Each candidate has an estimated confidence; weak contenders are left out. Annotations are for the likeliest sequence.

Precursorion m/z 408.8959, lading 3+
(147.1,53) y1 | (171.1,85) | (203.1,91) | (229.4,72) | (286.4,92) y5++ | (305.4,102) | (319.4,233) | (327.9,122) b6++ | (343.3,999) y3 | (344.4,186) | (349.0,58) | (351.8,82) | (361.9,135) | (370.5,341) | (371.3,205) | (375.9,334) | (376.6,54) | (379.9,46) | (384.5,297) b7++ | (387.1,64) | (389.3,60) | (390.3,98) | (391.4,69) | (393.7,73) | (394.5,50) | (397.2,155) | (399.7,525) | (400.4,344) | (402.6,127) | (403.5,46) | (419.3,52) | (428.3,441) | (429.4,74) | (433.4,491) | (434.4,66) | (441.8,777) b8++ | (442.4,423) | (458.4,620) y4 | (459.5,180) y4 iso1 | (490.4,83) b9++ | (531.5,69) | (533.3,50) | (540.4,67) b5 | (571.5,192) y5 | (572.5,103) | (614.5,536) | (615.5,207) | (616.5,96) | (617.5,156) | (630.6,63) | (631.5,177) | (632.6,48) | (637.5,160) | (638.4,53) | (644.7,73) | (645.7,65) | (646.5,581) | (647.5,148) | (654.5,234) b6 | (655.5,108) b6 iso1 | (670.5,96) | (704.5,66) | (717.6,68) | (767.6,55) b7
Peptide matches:
  ALHAFNLDPVK (0.99)
Molecular formula: C57H89N15O15

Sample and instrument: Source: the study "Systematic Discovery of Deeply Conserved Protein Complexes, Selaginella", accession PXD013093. organism=Selaginella moellendorffii. Recorded for this sample: run type: fraction series; material: green tissue; extract: native protein extract, size exclusion chromatography; fraction: SEC fraction 23. Peptides were generated by digestion with trypsin. Analysis was carried out on Orbitrap Fusion Lumos. Fragment masses are of low resolution, good to about 0.5 m/z.